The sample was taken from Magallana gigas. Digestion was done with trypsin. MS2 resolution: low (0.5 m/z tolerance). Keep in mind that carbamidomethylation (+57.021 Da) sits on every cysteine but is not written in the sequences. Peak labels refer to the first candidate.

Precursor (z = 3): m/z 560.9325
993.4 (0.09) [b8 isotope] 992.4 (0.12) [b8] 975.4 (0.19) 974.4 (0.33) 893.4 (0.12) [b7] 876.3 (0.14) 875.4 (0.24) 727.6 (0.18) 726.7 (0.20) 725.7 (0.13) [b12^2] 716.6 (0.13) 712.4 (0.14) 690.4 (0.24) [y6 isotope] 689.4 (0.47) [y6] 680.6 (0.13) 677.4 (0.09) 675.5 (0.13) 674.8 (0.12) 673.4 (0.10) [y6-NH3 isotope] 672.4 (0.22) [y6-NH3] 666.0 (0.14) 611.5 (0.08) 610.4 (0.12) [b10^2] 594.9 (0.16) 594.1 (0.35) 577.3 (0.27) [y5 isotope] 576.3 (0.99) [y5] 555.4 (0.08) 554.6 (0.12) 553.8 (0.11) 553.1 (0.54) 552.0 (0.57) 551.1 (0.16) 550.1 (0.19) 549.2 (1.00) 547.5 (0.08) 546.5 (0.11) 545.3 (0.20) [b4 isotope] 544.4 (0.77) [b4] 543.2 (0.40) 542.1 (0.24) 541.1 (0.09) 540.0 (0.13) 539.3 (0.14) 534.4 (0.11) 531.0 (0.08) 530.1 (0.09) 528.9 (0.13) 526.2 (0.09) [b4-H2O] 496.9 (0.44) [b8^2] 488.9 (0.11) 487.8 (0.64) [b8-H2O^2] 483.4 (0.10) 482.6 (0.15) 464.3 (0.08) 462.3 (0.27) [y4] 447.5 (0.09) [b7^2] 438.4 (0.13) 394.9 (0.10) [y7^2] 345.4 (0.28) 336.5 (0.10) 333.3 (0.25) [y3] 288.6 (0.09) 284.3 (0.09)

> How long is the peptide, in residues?
14 amino acid residues.

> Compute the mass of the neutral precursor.
1679.776 Da, found by subtracting 1.00728 from the m/z and multiplying the difference by 3.

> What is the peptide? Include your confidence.
1. EEERGEYVLNETGR, probability 0.99

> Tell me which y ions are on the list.
y3, y4, y5, y6 and y7.

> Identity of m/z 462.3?
m/z 462.3 = y4; the last 4 residues (ETGR), charge 1+.

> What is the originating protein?
Transglutaminase-like domain-containing protein (A0A8W8K4D7), residues 230 to 243 (not unique: other genes encoding it, 3).

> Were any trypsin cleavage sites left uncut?
The chain stayed uncut after R4, which makes 1.